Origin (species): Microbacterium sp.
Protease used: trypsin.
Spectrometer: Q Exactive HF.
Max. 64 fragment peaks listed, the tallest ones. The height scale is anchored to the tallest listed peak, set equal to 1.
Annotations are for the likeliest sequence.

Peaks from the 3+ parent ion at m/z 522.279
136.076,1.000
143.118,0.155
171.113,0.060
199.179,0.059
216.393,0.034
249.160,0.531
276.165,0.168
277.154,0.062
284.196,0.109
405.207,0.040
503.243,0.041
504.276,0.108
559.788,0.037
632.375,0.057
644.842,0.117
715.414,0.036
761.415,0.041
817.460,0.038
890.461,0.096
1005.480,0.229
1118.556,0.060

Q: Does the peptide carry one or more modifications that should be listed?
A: None.

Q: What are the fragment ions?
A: y2 +TR (276.165); y3 +E (405.207); y4 +V (504.276); y5 +K (632.375); y6 +E (761.415); y7 +E (890.461); y8 +D (1005.480); y8++ (503.243); y9 +L (1118.556); y9++ (559.788); y11++ +GL (644.842); b2 +YL (277.154); a2 (249.160); internal LG-CO (143.118); internal LG (171.113); internal LGL (284.196); immonium Y (136.076)

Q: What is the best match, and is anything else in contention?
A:
1. YLGLLDEEKVETR [firm, 99%]

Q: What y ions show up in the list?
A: y2, y3, y4, y5, y6, y7, y8, y9 and y11.

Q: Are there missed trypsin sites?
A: Missed cleavages: 1; C-terminal to K9.

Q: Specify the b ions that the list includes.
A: b2.